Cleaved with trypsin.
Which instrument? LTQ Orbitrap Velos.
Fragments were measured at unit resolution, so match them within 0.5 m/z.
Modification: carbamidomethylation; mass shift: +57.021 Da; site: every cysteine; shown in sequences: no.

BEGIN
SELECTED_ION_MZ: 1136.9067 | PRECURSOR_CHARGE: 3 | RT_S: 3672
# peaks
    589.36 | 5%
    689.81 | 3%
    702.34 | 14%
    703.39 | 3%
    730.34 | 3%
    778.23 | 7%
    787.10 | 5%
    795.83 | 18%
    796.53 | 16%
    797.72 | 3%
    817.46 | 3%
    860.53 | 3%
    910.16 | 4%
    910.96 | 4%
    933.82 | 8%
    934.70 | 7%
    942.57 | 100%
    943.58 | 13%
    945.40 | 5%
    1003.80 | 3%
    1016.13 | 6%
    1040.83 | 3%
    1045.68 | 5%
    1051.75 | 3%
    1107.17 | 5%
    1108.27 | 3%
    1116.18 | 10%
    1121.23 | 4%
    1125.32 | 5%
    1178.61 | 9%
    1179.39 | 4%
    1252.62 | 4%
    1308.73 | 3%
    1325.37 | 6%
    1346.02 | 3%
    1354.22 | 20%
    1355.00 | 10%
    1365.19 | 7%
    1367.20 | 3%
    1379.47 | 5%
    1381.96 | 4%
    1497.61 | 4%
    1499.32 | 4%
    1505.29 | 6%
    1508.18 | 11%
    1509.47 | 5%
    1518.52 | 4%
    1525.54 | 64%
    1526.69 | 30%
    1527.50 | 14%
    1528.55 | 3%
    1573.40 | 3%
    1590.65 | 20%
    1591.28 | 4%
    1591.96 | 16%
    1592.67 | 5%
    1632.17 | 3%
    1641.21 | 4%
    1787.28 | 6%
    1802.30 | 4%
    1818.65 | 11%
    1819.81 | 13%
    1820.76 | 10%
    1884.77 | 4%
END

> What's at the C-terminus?
K = lysine.

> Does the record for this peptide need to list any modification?
Modifications to report: none.

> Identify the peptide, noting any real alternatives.
CLQSGTLFRDEAFPPVPQSLGYKDLGPNSSK - 0.99

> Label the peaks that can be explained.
{"942.57": "y18(2+)", "1525.54": "b13", "1526.69": "b13 iso1", "1590.65": "y15", "1354.22": "b24(2+)", "795.83": "y15(2+)", "702.34": "y7", "1819.81": "b16 iso1", "1818.65": "b16", "1116.18": "y21(2+)", "1178.61": "b10", "933.82": "y18-H2O(2+) or y18-NH3(2+)", "1325.37": "y24(2+)", "1016.13": "y19(2+)", "589.36": "y6", "945.40": "y9", "1381.96": "y25(2+)", "910.16": "b16(2+)", "703.39": "y7 iso1", "1051.75": "y20(2+)", "689.81": "b12(2+)", "860.53": "b15(2+)", "817.46": "y8"}

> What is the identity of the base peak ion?
For m/z 942.57, the assignment is y18(2+): the last 18 residues (PPVPQSLGYKDLGPNSSK), charge 2+.